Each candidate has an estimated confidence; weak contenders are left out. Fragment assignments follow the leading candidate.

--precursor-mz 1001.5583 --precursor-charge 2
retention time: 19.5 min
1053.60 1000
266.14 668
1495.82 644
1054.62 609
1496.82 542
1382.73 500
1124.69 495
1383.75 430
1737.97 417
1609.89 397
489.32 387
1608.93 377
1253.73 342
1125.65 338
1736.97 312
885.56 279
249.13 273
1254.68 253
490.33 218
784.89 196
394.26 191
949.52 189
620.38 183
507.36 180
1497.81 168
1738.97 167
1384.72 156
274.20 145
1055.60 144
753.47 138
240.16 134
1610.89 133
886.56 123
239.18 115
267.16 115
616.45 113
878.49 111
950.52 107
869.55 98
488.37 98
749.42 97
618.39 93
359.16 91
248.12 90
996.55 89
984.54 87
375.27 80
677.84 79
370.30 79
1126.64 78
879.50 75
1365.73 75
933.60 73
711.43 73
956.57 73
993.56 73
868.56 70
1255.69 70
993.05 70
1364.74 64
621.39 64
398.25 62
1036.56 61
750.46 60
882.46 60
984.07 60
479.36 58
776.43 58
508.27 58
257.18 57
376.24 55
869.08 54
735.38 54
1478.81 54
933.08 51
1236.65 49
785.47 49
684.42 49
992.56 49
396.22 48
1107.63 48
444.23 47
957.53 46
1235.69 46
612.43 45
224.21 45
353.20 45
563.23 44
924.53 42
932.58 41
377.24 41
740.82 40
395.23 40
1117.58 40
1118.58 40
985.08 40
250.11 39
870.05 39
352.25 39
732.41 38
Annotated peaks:
248.12 b(2)-18
249.13 b(2)-17
257.18 y(2)-17
266.14 b(2)
274.20 y(2)
394.26 b(3)
395.23 b(3) M+1
479.36 a(4)
489.32 b(4)-18
490.33 y(4) or b(4)-17
507.36 b(4)
508.27 b(4) M+1
618.39 y(5)
620.38 b(5)
621.39 b(5) M+1
732.41 b(6)-17
749.42 b(6)
750.46 b(6) M+1
868.56 y(8)-17
869.08 y(16)^2
878.49 b(7)
879.50 b(7) M+1
885.56 y(8)
886.56 y(8) M+1
932.58 b(8)-17
933.08 y(17)^2
949.52 b(8)
950.52 b(8) M+1
956.57 y(9)
957.53 y(9) M+1
992.56 prec-18^2
1036.56 y(10)-17
1053.60 y(10)
1054.62 y(10) M+1
1107.63 y(11)-17
1117.58 b(10)
1124.69 y(11)
1125.65 y(11) M+1
1235.69 y(12)-18
1236.65 y(12)-17
1253.73 y(12)
1364.74 y(13)-18
1365.73 y(13)-17
1382.73 y(13)
1383.75 y(13) M+1
1478.81 y(14)-17
1495.82 y(14)
1496.82 y(14) M+1
1608.93 y(15)
1609.89 y(15) M+1
1736.97 y(16)
1737.97 y(16) M+1
First choice: HQKIIEEAPAPGIKSEVR [99%]
Modifications: none; Formula: C88H148N26O27; Monoisotopic mass: 2001.1007 Da; Species: Homo sapiens; Observed mass: 2001.102 Da

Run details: Taxon: Homo sapiens. Sample details: strain: HEK293A; material: cells; genotype: co-transfected NTD-RRP1B and CTD-PP1g split TurboID; treatment: biotin labeling; time: 4 h biotin labeling; extract: streptavidin affinity purification, on-bead digestion. Enzymatic digestion was performed using trypsin. Run on LTQ Orbitrap, fragmented with HCD. MS2 resolution: low (0.5 m/z tolerance).